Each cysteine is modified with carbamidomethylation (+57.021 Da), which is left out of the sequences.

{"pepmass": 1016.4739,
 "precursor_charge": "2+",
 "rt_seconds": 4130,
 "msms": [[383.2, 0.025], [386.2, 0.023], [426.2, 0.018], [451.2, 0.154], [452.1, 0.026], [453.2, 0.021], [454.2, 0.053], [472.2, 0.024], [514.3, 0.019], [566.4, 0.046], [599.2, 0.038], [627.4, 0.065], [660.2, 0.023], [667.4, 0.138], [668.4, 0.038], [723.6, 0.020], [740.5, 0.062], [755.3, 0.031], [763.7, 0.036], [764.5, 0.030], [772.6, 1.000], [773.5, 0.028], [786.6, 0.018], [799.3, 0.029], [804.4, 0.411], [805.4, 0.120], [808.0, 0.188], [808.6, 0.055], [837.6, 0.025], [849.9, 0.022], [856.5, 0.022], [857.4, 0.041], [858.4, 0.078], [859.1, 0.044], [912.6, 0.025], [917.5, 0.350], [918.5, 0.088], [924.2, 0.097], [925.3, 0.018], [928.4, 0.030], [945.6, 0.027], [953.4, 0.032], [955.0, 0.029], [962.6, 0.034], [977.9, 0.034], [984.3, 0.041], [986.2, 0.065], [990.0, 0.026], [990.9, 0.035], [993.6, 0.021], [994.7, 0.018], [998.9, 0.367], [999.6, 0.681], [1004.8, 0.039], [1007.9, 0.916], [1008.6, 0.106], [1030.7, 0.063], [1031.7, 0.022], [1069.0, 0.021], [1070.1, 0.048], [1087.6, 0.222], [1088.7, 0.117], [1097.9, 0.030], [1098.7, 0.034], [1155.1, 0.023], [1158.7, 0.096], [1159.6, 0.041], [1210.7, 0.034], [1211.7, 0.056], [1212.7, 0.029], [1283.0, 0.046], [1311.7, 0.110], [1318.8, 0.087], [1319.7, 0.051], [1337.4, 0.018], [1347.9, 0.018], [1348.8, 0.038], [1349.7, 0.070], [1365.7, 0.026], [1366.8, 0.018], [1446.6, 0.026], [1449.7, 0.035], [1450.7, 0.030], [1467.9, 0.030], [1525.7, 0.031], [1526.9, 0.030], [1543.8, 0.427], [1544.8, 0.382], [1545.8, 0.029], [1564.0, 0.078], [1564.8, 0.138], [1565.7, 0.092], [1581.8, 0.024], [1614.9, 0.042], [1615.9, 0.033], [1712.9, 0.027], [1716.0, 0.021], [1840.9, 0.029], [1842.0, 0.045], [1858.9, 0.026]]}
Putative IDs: {"QGMTAPQCAGIIHTDFER": "99%"}
Mods: only the fixed ones; Theoretical neutral mass: 2030.9302 Da; Share of listed intensity explained: 66%; Cleavages seen: 13 of 17; Source protein: Ribosome-binding ATPase YchF (ychF, A0A0H3K6X1); Protein positions: 299-316; Protein's organism: Staphylococcus aureus
Interpreted peaks: y13++ 772.6; precursor-H2O++ 1007.9; y13 1543.8; y6 804.4; y13 13C 1544.8; y7 917.5; y9 1087.6; y14++ 808.0; y3 451.2; b15-NH3 1564.8; y5 667.4; y6 13C 805.4; y9 13C 1088.7; y16++ 924.2; y10 1158.7; b15-NH3 13C 1565.7; y7 13C 918.5; y11 1318.8; y15++ 858.4; y8 1030.7; y11 13C 1319.7; y4 566.4; y14 1614.9; y10 13C 1159.6; b8-NH3 857.4; b13-NH3 1348.8; y5 13C 668.4; b14-NH3 1449.7; b12-H2O 1210.7; y14 13C 1615.9; y13-H2O 1525.7; b14-NH3 13C 1450.7; y13-H2O 13C 1526.9; b9-NH3 928.4; b17-NH3 1840.9; b9 945.6; b13 1365.7; y3 13C 452.1; b15 1581.8; b5-NH3 472.2; y8 13C 1031.7; y15 1716.0; b13 13C 1366.8

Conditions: The sample material stems from Staphylococcus aureus subsp. aureus str. Newman. Experimental condition: strain: Newman; material: cells; medium: chemically defined medium without methionine; treatment: methionine addition after methionine deprivation; dose: 10 mM methionine; time: 240 min after methionine addition; method: Orbitrap Elite, label-free. Proteolysis was carried out with trypsin. Fragmentation mode: CID. Fragment m/z values are accurate only to about 0.5.